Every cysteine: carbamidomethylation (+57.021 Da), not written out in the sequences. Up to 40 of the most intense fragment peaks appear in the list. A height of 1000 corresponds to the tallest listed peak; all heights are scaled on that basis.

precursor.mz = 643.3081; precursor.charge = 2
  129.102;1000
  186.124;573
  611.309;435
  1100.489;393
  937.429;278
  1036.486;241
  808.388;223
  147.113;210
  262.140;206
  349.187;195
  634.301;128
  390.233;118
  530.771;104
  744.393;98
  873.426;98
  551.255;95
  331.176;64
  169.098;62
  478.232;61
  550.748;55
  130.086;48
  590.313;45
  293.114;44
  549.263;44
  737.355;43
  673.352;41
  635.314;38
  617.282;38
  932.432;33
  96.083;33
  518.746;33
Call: GKYEAM[Oxidation]AEKDK [99%]
Formula: C54H88N14O20S
Intensity explained: 88%
Bond coverage: 8 of 10
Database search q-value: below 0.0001
Order not fixed by the main ion series: G1-K2, A7-E8
Annotated peaks: 147.113: y1, 262.140: y2, 390.233: y3, 590.313: y5, 737.355: y6, 808.388: y7, 937.429: y8, 1100.489: y9, 550.748: y9^2, 186.124: b2, 349.187: b3, 478.232: b4, 549.263: b5, 129.102: y1-H2O, 130.086: y1-NH3, 673.352: y6-CH4SO, 744.393: y7-CH4SO, 873.426: y8-CH4SO, 169.098: b2-NH3, 331.176: b3-H2O, 611.309: precursor-CH4SO^2, 634.301: precursor-H2O^2, 293.114: int(YE)

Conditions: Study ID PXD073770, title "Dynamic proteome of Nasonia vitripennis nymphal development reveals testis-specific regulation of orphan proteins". The material is from Nasonia vitripennis. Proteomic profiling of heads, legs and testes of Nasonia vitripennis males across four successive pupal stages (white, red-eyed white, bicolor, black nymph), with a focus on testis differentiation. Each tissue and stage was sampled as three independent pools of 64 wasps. Proteins were digested with trypsin. Instrument | Q Exactive HF.